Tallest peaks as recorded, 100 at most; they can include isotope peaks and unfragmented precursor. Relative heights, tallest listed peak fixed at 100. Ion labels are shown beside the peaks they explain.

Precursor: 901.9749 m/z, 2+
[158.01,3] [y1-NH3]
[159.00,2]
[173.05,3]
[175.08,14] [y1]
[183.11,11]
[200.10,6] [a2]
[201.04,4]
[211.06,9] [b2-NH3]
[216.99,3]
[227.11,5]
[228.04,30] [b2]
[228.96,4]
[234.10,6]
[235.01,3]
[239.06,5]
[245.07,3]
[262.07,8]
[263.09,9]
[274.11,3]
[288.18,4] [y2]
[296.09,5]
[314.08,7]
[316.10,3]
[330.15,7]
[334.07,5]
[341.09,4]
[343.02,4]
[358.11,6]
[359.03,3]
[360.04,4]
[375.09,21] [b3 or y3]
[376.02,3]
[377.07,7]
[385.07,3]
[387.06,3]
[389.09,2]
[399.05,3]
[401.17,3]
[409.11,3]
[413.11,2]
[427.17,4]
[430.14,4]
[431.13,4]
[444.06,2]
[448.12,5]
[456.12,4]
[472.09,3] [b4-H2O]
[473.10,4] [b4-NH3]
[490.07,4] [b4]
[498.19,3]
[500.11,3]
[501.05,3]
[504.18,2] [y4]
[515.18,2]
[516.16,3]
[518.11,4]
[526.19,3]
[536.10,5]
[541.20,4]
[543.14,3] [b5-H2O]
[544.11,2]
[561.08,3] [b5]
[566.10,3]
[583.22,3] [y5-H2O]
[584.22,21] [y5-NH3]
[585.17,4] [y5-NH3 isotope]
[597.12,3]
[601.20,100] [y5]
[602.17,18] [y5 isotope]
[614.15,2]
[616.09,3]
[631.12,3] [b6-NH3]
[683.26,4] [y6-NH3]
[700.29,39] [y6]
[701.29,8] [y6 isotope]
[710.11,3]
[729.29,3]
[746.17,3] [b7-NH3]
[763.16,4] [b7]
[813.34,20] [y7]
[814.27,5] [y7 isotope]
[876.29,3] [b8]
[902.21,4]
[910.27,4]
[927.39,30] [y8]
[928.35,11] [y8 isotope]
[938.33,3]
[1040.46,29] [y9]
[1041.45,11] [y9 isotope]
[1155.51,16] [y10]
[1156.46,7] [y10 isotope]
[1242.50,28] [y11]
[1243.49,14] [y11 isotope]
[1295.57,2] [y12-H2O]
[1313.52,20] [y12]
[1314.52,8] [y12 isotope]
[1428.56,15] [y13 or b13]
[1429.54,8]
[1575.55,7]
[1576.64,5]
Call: LNFDASDLNIVPESIR
Estimated confidence: 99%
Formula: C79H127N21O27
Explained intensity: 68%
Cleavages seen: 12 of 15
Protein: Uncharacterized protein ORF76 (ORF76, F1D198)
Stretches of unproven order: L1-N2, F3-D4, E13-S14

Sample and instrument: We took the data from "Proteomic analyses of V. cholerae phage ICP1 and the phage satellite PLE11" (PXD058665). Organisms in this study: Vibrio cholerae O1 biovar El Tor str. N16961 and Vibrio phage ICP1_2006_E. Sample details: strain: ICP1_2006_Dha_E deltaCRISPR deltacas2-3; material: purified ICP1 virions; genotype: PLE-negative host; treatment: infection with ICP1_2006_Dha_E deltaCRISPR deltacas2-3 at MOI 2.5. Proteins were digested with trypsin. Acquired on Orbitrap Fusion Lumos with HCD. Fragment tolerance: 0.5 m/z.